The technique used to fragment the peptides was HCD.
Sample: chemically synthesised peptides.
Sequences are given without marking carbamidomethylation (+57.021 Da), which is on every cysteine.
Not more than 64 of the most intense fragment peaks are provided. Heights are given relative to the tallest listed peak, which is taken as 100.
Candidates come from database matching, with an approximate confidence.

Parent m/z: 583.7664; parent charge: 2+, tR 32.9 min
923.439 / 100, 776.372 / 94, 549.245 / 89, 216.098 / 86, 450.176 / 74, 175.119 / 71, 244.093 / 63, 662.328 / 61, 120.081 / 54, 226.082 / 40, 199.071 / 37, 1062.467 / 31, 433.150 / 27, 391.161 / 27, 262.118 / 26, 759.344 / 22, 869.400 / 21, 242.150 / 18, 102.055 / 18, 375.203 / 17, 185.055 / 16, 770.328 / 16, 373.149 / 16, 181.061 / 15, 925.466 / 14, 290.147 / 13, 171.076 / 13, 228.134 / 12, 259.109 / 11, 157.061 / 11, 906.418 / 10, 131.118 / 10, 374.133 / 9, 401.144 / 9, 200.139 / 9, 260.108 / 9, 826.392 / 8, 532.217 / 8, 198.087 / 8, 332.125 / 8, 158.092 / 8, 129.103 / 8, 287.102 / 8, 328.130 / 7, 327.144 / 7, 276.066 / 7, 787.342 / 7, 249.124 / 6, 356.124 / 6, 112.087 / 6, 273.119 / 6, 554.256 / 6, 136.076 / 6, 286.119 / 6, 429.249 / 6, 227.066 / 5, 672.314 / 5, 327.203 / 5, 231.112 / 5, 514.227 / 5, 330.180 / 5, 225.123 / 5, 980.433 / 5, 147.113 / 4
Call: NEFNLVCDR
Match probability: 0.99
Formula: C48H75N15O17S
Theoretical neutral mass: 1165.5186 Da
Matched intensity: 74%
Bonds covered: 7 of 8
Precursor neutral mass: 1165.518 Da
Residues whose order the peaks leave open: N1-E2
Annotated peaks:
923.439 / 100 y7, 776.372 / 94 y6, 549.245 / 89 y4, 216.098 / 86 a2, 450.176 / 74 y3, 175.119 / 71 y1, 244.093 / 63 b2, 662.328 / 61 y5, 120.081 / 54 imm(F), 226.082 / 40 b2-H2O, 199.071 / 37 ?, 1062.467 / 31 ?, 433.150 / 27 y3-NH3, 391.161 / 27 b3, 262.118 / 26 int(FN), 759.344 / 22 y6-NH3, 869.400 / 21 ?, 242.150 / 18 ?, 102.055 / 18 imm(E), 375.203 / 17 int(FNL), 185.055 / 16 ?, 770.328 / 16 ?, 373.149 / 16 b3-H2O, 181.061 / 15 ?, 925.466 / 14 ?, 290.147 / 13 y2, 171.076 / 13 ?, 228.134 / 12 int(NL), 259.109 / 11 ?, 157.061 / 11 ?, 906.418 / 10 y7-NH3, 131.118 / 10 ?, 374.133 / 9 b3-NH3, 401.144 / 9 ?, 200.139 / 9 int(NL-CO), 260.108 / 9 int(VC), 826.392 / 8 ?, 532.217 / 8 y4-NH3, 198.087 / 8 ?, 332.125 / 8 ?, 158.092 / 8 y1-NH3, 129.103 / 8 ?, 287.102 / 8 ?, 328.130 / 7 ?, 327.144 / 7 ?, 276.066 / 7 int(CD), 787.342 / 7 ?, 249.124 / 6 ?, 356.124 / 6 ?, 112.087 / 6 imm(R-NH3), 273.119 / 6 y2-NH3, 554.256 / 6 ?, 136.076 / 6 ?, 286.119 / 6 ?, 429.249 / 6 ?, 227.066 / 5 b2-NH3, 672.314 / 5 ?, 327.203 / 5 int(NLV), 231.112 / 5 ?, 514.227 / 5 ?, 330.180 / 5 ?, 225.123 / 5 ?, 980.433 / 5 ?, 147.113 / 4 ?